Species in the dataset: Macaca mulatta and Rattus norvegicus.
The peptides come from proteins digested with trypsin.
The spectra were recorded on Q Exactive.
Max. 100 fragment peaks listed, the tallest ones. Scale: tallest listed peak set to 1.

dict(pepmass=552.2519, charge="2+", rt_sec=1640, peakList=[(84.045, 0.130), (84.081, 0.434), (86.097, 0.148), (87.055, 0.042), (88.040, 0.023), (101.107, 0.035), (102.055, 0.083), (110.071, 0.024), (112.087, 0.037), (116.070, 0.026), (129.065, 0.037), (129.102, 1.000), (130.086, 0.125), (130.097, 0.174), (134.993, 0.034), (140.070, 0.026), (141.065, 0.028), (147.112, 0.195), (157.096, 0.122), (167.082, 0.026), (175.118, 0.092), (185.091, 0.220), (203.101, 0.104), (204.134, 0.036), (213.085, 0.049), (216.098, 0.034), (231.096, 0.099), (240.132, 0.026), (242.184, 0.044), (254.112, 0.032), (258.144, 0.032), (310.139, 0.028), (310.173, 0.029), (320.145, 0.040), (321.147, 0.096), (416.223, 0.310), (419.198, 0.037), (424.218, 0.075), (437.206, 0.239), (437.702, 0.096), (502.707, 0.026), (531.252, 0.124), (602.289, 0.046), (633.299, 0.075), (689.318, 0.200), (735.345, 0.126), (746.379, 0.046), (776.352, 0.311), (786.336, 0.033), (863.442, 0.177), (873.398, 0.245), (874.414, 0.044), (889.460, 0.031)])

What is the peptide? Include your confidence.
ETPSSAN[Deamidated]GPSR, 99%

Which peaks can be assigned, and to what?
84.045 imm(E-H2O), 102.055 a1+, 112.087 imm(R-NH3), 175.118 y1+, 203.101 a2+, 213.085 b2-H2O+, 231.096 b2+, 310.139 b3-H2O+, 416.223 y4+, 437.206 y9++, 531.252 y5+, 602.289 y6+, 689.318 y7+, 776.352 y8+, 873.398 y9+

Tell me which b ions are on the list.
b2.

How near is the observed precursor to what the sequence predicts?
Expected m/z 552.2518; deviation +0.2 ppm.